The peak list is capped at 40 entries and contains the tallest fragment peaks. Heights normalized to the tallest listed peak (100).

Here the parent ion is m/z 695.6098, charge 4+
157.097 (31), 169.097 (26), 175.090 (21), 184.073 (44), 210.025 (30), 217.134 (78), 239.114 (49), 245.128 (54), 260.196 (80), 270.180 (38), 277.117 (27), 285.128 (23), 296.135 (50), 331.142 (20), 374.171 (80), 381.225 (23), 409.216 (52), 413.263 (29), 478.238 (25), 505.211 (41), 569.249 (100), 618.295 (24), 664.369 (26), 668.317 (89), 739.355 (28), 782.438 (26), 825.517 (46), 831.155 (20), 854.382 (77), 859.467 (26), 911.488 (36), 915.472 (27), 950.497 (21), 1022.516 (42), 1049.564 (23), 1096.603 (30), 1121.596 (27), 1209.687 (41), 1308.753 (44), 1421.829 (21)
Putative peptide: THGIC(cam)VADPFEMIVLK(cam)EFFIDLK (strong)
Mods: carbamidomethylation on C5 and carbamidomethylation on K16 | Formula: C129H199N29O35S2 | Calculated mass: 2778.4125 Da | Matched intensity: 69% | Cleavages seen: 14 of 22 | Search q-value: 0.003 | Measured neutral mass: 2778.410 Da
Annotation: 217.134 internal-PF-CO | 239.114 b2 | 245.128 internal-PF | 260.196 y2 | 277.117 internal-FE | 285.128 b5^2 | 296.135 b3 | 331.142 internal-GIC(cam) | 374.171 internal-PFE | 381.225 a4 | 409.216 b4 | 505.211 internal-PFEM | 569.249 b5 | 618.295 internal-PFEMI | 668.317 b6 | 739.355 b7 | 782.438 y6 | 854.382 b8 | 911.488 y7 | 1096.603 y8 | 1209.687 y9 | 1308.753 y10 | 1421.829 y11

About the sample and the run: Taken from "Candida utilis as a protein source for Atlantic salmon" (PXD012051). The material is from Salmo salar. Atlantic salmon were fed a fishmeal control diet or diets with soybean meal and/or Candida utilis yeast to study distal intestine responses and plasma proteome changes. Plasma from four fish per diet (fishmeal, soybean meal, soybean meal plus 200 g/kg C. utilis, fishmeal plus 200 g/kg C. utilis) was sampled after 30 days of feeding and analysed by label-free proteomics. Sample conditions: material: blood plasma. The proteins were cleaved with trypsin. Source instrument: Q Exactive.